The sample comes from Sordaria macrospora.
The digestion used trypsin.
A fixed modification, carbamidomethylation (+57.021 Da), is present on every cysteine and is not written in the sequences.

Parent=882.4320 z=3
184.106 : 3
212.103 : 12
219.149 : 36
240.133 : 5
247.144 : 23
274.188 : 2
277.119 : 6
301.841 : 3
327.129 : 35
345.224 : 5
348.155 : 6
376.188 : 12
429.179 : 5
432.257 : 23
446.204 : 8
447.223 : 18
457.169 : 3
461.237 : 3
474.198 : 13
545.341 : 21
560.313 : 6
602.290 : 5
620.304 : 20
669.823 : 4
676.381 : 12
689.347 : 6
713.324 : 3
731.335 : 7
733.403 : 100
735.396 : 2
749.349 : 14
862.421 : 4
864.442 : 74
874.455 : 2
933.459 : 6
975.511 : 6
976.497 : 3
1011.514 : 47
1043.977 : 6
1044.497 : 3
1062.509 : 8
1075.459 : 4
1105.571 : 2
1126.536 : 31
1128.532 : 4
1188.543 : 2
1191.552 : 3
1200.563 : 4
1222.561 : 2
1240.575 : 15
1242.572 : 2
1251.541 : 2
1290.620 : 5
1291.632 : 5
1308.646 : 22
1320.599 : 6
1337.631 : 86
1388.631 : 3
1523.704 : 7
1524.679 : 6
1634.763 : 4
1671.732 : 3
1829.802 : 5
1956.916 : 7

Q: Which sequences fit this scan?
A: VFEAIEKGTFGEPNDFMGMISAVR
Estimated confidence: 99%

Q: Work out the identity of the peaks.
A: [(184.106, "internal PN-CO"), (212.103, "internal PN"), (219.149, "a2"), (247.144, "b2"), (274.188, "y2"), (277.119, "internal FE"), (327.129, "internal PND"), (345.224, "y3"), (348.155, "internal FEA"), (376.188, "b3"), (432.257, "y4"), (447.223, "b4"), (461.237, "internal FEAI"), (474.198, "internal PNDF"), (545.341, "y5"), (560.313, "b5"), (676.381, "y6"), (689.347, "b6"), (733.403, "y7"), (864.442, "y8"), (874.455, "b8"), (975.511, "b9"), (1011.514, "y9"), (1105.571, "b10-NH3"), (1126.536, "y10"), (1191.552, "y22-NH3^2+"), (1222.561, "y11-H2O"), (1240.575, "y11"), (1290.620, "b12-H2O"), (1291.632, "b12-NH3"), (1308.646, "b12"), (1320.599, "y12-NH3"), (1337.631, "y12"), (1523.704, "y14"), (1634.763, "b15"), (1956.916, "y18")]

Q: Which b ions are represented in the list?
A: b2, b3, b4, b5, b6, b8, b9, b12 and b15.

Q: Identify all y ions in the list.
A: y2, y3, y4, y5, y6, y7, y8, y9, y10, y11, y12, y14 and y18.

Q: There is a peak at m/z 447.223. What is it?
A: It is b4 at m/z 447.223: the first 4 residues (VFEA), charge 1+.

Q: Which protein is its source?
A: Alpha-1,4 glucan phosphorylase (SMACR_09126, A0A8S8ZGG3), residues 794 to 817.